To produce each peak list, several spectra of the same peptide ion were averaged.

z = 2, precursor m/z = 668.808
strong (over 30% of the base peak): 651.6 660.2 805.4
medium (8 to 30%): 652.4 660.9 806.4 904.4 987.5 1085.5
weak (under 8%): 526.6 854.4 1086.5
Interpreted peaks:
y7: 805.4
y8: 904.4
y9: 1085.5
y9-H3PO4: 987.5
precursor-H2O++: 660.2
y7 isotope: 806.4
y9 isotope: 1086.5
Peptide candidates: {"NHT[+79.9663]VSLC[+57.0215]NIAK": "probable"}
Residues the ladder does not order: N1-H2, S5-K11

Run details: Sample origin: Plasmodium falciparum. MS2 fragmentation method: CID. Fragment tolerance: 0.5 m/z.